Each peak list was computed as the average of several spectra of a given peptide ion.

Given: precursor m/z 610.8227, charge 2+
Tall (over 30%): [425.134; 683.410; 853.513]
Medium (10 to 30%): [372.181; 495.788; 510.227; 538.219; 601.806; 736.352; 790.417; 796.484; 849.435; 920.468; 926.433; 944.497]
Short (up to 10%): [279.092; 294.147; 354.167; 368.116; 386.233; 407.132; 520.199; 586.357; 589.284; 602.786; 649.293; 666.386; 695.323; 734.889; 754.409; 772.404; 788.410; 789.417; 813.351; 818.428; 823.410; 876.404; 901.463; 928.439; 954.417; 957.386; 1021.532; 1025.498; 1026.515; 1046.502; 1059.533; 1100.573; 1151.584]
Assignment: DDHGLPAAVVAR
Certainty: 99%
Chemical formula: C52H85N17O17
Matched intensity: 58%
Bonds covered: 7 of 11
Residues the ladder does not order: A7-V9, V10-A11
Ion assignments:
mz,ion
368.116,b3
407.132,b4-18
425.134,b4
495.788,y10^2
510.227,a5
520.199,b5-18
538.219,b5
586.357,y6
601.806,precursor-18^2
666.386,y7-17
683.410,y7
796.484,y8
853.513,y9
876.404,b9
1046.502,b11

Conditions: Species: Zea mays. Ion dissociation was performed by CID.